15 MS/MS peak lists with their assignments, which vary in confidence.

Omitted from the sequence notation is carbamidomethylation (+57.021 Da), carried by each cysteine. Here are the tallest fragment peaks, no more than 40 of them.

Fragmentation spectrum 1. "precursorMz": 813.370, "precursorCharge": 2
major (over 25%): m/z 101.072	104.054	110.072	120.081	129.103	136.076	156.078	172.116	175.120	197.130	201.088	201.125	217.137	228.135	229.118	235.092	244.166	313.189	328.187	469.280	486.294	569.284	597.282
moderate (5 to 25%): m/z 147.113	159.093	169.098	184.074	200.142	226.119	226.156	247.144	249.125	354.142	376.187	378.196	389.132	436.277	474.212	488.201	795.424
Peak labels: none
Proposed peptides: not identified

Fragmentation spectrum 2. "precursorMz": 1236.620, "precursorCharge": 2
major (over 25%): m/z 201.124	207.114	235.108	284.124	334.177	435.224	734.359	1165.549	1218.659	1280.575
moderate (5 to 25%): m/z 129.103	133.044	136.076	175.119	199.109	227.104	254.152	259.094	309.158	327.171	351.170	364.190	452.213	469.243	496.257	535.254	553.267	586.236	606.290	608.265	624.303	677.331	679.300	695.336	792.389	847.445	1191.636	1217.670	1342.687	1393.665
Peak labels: {"136.076": "immonium Y", "207.114": "a2", "235.108": "b2", "259.094": "y2-18", "284.124": "internal PEG", "334.177": "b3", "364.190": "internal YVT", "435.224": "b4", "452.213": "internal PEGPA", "553.267": "internal PEGPAT", "734.359": "y6", "847.445": "y7", "1342.687": "y12"}
Proposed peptides:
* AYVTPEGPATAAPVNNALKESLEE as its M+1 isotope 0.90
PTMs: none | Source protein: Short-chain dehydrogenase/reductase (NCU02480, V5IP82)

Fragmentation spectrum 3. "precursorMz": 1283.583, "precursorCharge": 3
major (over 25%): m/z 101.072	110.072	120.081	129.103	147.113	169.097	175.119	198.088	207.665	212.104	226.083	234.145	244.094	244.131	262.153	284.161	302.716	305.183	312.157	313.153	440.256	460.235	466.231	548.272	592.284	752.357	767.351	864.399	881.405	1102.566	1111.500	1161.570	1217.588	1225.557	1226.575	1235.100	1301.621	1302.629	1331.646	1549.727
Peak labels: {"101.072": "immonium Q", "120.081": "immonium F", "129.103": "y1-18", "147.113": "y1", "212.104": "internal GGP", "234.145": "y2", "244.094": "b3-18", "305.183": "y3", "312.157": "internal PVD", "440.256": "internal PVDK", "548.272": "y5", "752.357": "y7", "881.405": "y8", "1111.500": "y10", "1225.557": "y11", "1302.629": "b28-18^2", "1549.727": "y14"}
Proposed peptides:
* SSSAGGGGGNVQFGGPLGGS[Phospho]PVDKFPNLNTEEGFNEASK as its M+2 isotope 0.35
* SSS[Phospho]AGGGGGNVQFGGPLGGSPVDKFPNLNTEEGFNEASK as its M+2 isotope 0.10
* SS[Phospho]SAGGGGGNVQFGGPLGGSPVDKFPNLNTEEGFNEASK as its M+2 isotope 0.10
* S[Phospho]SSAGGGGGNVQFGGPLGGSPVDKFPNLNTEEGFNEASK as its M+2 isotope 0.05

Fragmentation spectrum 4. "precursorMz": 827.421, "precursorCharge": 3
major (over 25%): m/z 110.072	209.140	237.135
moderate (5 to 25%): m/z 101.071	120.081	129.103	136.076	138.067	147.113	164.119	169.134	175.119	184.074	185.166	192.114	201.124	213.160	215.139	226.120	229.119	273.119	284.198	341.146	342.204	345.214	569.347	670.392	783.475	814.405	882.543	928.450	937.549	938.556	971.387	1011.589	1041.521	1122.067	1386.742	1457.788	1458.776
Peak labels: {"101.071": "immonium Q", "110.072": "immonium H", "120.081": "immonium F", "136.076": "immonium Y", "175.119": "y1", "185.166": "internal VL-28", "201.124": "internal EV-28", "209.140": "a2", "213.160": "internal VL", "215.139": "internal LT", "226.120": "internal PQ", "229.119": "internal EV", "237.135": "b2", "341.146": "internal PQD", "342.204": "internal LEV", "569.347": "y5", "670.392": "y6", "783.475": "y7", "882.543": "y8", "1011.589": "y9", "1386.742": "y12", "1457.788": "y13"}
Proposed peptides:
* HVPQDGYSHADFLEVLTPSPLR as its M+2 isotope 0.85
PTMs: none | Source protein: tRNA (uracil(54)-C(5))-methyltransferase (NCU06780, Q1K8Z0)

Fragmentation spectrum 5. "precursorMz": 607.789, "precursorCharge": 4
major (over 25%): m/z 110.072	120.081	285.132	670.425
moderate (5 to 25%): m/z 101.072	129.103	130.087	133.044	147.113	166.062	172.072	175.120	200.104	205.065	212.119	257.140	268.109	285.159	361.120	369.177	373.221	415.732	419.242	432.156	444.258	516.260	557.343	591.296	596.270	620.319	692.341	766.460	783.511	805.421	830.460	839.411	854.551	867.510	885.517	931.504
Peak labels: {"101.072": "immonium Q", "110.072": "immonium H", "120.081": "immonium F", "129.103": "y1-18", "130.087": "y1-17", "133.044": "immonium C(cam)", "147.113": "y1", "257.140": "a2", "285.132": "b2", "516.260": "y4-18", "591.296": "y5", "596.270": "b10-18^2", "692.341": "y6", "839.411": "y7"}
Proposed peptides:
* FHAQNLHTMEELHFTGNCLK as its M+1 isotope 0.85
PTMs: only the fixed ones | Source protein: Ribosome biogenesis protein BRX1 (NCU01524, Q1K5J6)

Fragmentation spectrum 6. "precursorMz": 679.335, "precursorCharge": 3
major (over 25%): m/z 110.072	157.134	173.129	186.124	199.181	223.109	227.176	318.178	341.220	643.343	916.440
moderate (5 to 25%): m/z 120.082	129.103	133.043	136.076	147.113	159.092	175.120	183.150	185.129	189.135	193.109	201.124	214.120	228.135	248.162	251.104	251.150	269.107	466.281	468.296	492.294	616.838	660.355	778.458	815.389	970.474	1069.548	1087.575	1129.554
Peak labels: {"110.072": "immonium H", "129.103": "y1-18", "133.043": "immonium C(cam)", "136.076": "immonium Y", "147.113": "y1", "157.134": "a2", "185.129": "b2", "201.124": "y2-17", "468.296": "y4", "970.474": "y8", "1069.548": "y9"}
Proposed peptides:
* AISYACGGSVVCDNLHIAK as its M+1 isotope 0.85
PTMs: only the fixed ones | Source protein: Structural maintenance of chromosomes protein (NCU01323, Q1K7U8)

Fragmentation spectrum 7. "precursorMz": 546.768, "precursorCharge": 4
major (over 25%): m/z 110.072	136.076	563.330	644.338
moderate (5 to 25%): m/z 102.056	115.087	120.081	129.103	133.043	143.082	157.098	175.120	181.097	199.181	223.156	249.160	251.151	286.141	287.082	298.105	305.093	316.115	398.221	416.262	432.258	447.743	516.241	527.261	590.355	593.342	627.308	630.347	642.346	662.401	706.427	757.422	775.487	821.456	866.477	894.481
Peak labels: {"102.056": "immonium E", "110.072": "immonium H", "120.081": "immonium F", "129.103": "y1-18", "133.043": "immonium C(cam)", "136.076": "immonium Y", "157.098": "internal GV", "223.156": "internal IH-28", "249.160": "a2", "251.151": "internal IH", "286.141": "internal GVE", "287.082": "internal CGS-18", "305.093": "internal CGS", "398.221": "internal FIH", "432.258": "y3", "447.743": "y7^2", "527.261": "internal EFIH", "627.308": "y5-17", "642.346": "y10^2", "644.338": "y5", "757.422": "y6", "894.481": "y7"}
Proposed peptides:
* IYCGSYGVEFIHIPDREK as its M+1 isotope 0.90
PTMs: only the fixed ones | Source protein: 2-oxoglutarate dehydrogenase, mitochondrial (tca-7, Q7SC30)

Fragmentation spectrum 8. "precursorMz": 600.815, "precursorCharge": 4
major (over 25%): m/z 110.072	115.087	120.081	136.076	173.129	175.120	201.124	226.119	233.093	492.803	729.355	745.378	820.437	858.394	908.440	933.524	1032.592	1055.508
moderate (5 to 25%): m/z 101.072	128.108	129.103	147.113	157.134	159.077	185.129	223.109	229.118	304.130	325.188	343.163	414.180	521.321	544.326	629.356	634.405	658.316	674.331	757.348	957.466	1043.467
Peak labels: {"101.072": "immonium Q", "110.072": "immonium H", "120.081": "immonium F", "129.103": "y1-18", "147.113": "y1", "173.129": "a2", "201.124": "b2", "325.188": "internal PQV", "414.180": "internal FEH", "544.326": "y4", "629.356": "y10^2", "658.316": "b6", "729.355": "b7", "820.437": "y6", "933.524": "y7", "957.466": "b9", "1032.592": "y8"}
Proposed peptides:
* VTGRDEALDANPQVIFEHFLK as its M+1 isotope 0.95
PTMs: none | Source protein: Glycine cleavage system P protein (NCU02475, Q7SG89)

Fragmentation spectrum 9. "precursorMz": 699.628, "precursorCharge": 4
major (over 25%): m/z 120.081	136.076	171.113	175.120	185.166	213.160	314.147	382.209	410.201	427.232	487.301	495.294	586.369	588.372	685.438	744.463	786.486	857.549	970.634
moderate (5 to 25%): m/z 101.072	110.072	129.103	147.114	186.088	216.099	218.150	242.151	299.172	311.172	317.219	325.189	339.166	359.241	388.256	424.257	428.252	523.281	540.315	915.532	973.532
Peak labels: {"101.072": "immonium Q", "110.072": "immonium H", "136.076": "immonium Y", "175.120": "y1", "299.172": "internal QLG", "311.172": "internal PGGV", "359.241": "y3", "428.252": "internal TVVQ", "487.301": "y4", "586.369": "y5", "685.438": "y6", "786.486": "y7", "915.532": "y8"}
Proposed peptides:
* SGPGGVQTIVGHQLGYISQETVVQALR as its M+1 isotope 0.85
PTMs: none | Source protein: Sulfite reductase [NADPH] subunit beta (cys-4, Q7S8U6)

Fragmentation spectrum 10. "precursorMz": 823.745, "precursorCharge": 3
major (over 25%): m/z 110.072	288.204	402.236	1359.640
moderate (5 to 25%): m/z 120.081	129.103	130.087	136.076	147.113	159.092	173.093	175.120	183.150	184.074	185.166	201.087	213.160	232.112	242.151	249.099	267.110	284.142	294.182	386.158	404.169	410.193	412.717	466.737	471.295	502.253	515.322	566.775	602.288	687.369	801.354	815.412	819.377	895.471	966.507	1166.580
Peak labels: {"110.072": "immonium H", "129.103": "y1-18", "130.087": "y1-17", "147.113": "y1", "173.093": "internal AE-28", "201.087": "internal AE", "242.151": "internal GAI", "249.099": "b2-18", "267.110": "b2", "386.158": "b3-18", "402.236": "y4", "404.169": "b3", "410.193": "b8^2", "412.717": "y8^2", "466.737": "b9^2", "502.253": "b10^2", "515.322": "y5", "566.775": "b11^2", "602.288": "b12^2", "687.369": "y7", "819.377": "b8", "895.471": "y9", "966.507": "y10", "1166.580": "y12"}
Proposed peptides:
* EHHSTVGAIAEAVAEAAHGDLPGTK as its M+1 isotope 0.99
PTMs: none | Source protein: Woronin sorting complex protein (wsc, U9W802)

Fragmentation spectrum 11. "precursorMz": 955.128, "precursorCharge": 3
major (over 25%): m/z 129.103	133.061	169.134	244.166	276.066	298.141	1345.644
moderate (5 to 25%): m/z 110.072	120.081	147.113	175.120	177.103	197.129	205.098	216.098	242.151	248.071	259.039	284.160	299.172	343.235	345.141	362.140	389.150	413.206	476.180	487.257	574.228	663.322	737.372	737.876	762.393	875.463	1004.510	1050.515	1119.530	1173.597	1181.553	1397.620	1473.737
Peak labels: {"110.072": "immonium H", "175.120": "y1", "242.151": "internal IQ", "248.071": "a2", "276.066": "b2", "299.172": "internal IQG", "362.140": "internal TEM", "389.150": "b3", "574.228": "b5", "663.322": "y5", "737.372": "y12^2", "737.876": "y12^2 iso1", "762.393": "y6", "875.463": "y7", "1004.510": "y8", "1119.530": "y9", "1173.597": "y20^2", "1345.644": "y11", "1473.737": "y12"}
Proposed peptides:
* DCIQGLIN[Deamidated]TEMIKPEDEIVSTYHR as its M+1 isotope 0.85
* DCIQGLINTEMIKPEDEIVSTYHR as its M+2 isotope 0.05
PTMs: deamidation on N8 | Source protein: UDP-galactopyranose mutase (NCU01824, Q1K582)

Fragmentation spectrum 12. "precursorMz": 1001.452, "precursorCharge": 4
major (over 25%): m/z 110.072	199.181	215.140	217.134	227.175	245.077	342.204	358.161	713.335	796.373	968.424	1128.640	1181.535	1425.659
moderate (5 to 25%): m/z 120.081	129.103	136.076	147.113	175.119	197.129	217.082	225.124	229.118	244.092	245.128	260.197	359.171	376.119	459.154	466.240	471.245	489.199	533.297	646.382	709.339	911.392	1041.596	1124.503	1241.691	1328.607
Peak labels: {"110.072": "immonium H", "120.081": "immonium F", "136.076": "immonium Y", "175.119": "y1", "197.129": "internal VP", "199.181": "a2", "217.082": "internal DE-28", "217.134": "internal PF-28", "227.175": "b2", "229.118": "internal LD", "245.077": "internal DE", "245.128": "internal PF", "342.204": "b3", "358.161": "internal LDE", "359.171": "internal PFGG", "376.119": "internal DEM", "466.240": "y4", "471.245": "b4", "489.199": "internal LDEM", "709.339": "y6", "713.335": "y14^2", "796.373": "y7", "911.392": "y8", "968.424": "y9", "1124.503": "y11", "1181.535": "y12", "1328.607": "y13", "1425.659": "y14"}
Proposed peptides:
* ILDEMTSGGACIN[Deamidated]DSYFHGAVHTVPFGGVGDSGWGAYR as its M+1 isotope 0.50
* ILDEMTSGGACINDSYFHGAVHTVPFGGVGDSGWGAYR as its M+2 isotope 0.35
Source protein: Beta-apo-4'-carotenal oxygenase (ylo-1, Q1K615)

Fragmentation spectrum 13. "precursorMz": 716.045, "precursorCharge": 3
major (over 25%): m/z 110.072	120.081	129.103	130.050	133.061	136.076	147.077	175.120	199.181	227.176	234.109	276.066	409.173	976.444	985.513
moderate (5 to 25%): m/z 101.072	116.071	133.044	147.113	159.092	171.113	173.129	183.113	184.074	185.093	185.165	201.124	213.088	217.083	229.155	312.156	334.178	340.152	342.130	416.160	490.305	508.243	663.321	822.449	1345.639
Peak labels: none
Proposed peptides: none found

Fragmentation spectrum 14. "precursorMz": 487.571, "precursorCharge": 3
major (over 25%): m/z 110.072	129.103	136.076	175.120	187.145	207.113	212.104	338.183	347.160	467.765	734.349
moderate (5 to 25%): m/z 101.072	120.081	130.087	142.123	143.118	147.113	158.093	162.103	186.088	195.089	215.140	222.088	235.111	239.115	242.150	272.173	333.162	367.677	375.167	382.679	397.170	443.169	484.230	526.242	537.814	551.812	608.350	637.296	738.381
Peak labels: {"110.072": "immonium H", "136.076": "immonium Y", "158.093": "y1-17", "175.120": "y1", "187.145": "a2", "212.104": "internal PN", "215.140": "b2", "338.183": "y2", "367.677": "y6^2", "375.167": "internal PNY", "397.170": "internal PPSD", "637.296": "y5", "734.349": "y6"}
Proposed peptides:
* TIPNYHPPSDYR as its M+1 isotope 0.85
PTMs: none | Source protein: Branchpoint-bridging protein (bbp-1, Q8NIW7)

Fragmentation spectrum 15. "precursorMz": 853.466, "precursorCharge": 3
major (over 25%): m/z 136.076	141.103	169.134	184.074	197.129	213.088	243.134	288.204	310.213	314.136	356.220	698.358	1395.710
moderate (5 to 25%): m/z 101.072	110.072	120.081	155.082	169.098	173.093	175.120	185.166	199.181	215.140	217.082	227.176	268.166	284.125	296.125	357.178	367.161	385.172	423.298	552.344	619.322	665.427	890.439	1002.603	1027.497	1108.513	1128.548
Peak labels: {"101.072": "immonium Q", "110.072": "immonium H", "141.103": "a2", "155.082": "internal PG", "169.098": "b2", "169.134": "internal PV-28", "175.120": "y1", "197.129": "internal PV", "199.181": "internal LI-28", "213.088": "internal PD", "215.140": "internal LT", "217.082": "internal DT", "227.176": "internal LI", "243.134": "internal IE", "268.166": "internal LPG", "284.125": "b3", "288.204": "y2", "296.125": "internal PDT-18", "310.213": "internal PVL", "314.136": "internal PDT", "356.220": "internal LIE", "357.178": "a4", "367.161": "b4-18", "385.172": "b4", "423.298": "internal PVLI", "552.344": "internal PVLIE", "665.427": "internal PVLIEI", "698.358": "y12^2", "890.439": "y7", "1027.497": "y8", "1128.548": "y9", "1395.710": "y12"}
Proposed peptides:
* APDTPVLIEILPGLTHEQVMDLR as its M+1 isotope 0.90
PTMs: none | Source protein: Annexin ANXC4 (NCU02139, Q7SE37)

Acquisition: The sample derives from Neurospora crassa. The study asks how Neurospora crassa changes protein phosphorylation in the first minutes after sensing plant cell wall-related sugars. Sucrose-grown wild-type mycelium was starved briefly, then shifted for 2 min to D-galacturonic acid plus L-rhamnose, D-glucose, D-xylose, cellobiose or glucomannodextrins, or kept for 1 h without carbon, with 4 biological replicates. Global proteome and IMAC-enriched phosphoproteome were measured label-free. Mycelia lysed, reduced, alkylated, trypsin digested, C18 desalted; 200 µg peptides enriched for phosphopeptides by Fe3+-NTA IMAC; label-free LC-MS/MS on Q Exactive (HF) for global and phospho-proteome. Enzyme used for proteolysis: trypsin.